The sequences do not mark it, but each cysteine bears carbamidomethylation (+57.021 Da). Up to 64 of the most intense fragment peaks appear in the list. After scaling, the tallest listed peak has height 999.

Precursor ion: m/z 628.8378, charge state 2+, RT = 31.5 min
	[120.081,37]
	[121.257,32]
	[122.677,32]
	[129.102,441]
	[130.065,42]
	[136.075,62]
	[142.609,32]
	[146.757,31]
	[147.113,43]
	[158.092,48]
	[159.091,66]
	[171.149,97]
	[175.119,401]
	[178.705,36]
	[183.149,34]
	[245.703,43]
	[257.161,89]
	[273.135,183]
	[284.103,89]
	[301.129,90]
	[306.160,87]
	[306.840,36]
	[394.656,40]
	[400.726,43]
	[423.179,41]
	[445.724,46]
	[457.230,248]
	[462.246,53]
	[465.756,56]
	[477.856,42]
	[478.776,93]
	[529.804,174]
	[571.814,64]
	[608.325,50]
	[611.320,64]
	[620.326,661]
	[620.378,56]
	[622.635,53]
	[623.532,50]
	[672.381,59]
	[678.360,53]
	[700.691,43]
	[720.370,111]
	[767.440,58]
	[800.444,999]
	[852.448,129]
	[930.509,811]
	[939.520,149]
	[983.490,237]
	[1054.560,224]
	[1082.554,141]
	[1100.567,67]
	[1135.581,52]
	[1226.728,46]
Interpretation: NWRPQIGMVR [confident]
Elemental formula: C55H89N19O13S
Calculated mass: 1255.6608 Da
Explained intensity: 57%
Cleavages seen: 7 of 9
Neutral mass: 1255.661 Da
Order taken from the database: P4-I6
Ion assignments:
	[120.081,37] (?)
	[121.257,32] (?)
	[122.677,32] (?)
	[129.102,441] (?)
	[130.065,42] (?)
	[136.075,62] (?)
	[142.609,32] (?)
	[146.757,31] (?)
	[147.113,43] (?)
	[158.092,48] (y(1)-NH3)
	[159.091,66] (immonium W)
	[171.149,97] (?)
	[175.119,401] (y(1))
	[178.705,36] (?)
	[183.149,34] (?)
	[245.703,43] (?)
	[257.161,89] (y(2)-NH3)
	[273.135,183] (a(2))
	[284.103,89] (b(2)-NH3)
	[301.129,90] (b(2))
	[306.160,87] (?)
	[306.840,36] (?)
	[394.656,40] (?)
	[400.726,43] (y(7)++)
	[423.179,41] (?)
	[445.724,46] (?)
	[457.230,248] (b(3))
	[462.246,53] (y(4))
	[465.756,56] (?)
	[477.856,42] (?)
	[478.776,93] (y(8)++)
	[529.804,174] (?)
	[571.814,64] (y(9)++)
	[608.325,50] (?)
	[611.320,64] (?)
	[620.326,661] (precursor-NH3++)
	[620.378,56] (?)
	[622.635,53] (?)
	[623.532,50] (?)
	[672.381,59] (?)
	[678.360,53] (?)
	[700.691,43] (?)
	[720.370,111] (?)
	[767.440,58] (?)
	[800.444,999] (y(7))
	[852.448,129] (b(7))
	[930.509,811] (?)
	[939.520,149] (y(8)-NH3)
	[983.490,237] (b(8))
	[1054.560,224] (a(9))
	[1082.554,141] (b(9))
	[1100.567,67] (?)
	[1135.581,52] (?)
	[1226.728,46] (?)

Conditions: The peptides result from digestion with trypsin. Instrument | Orbitrap Fusion.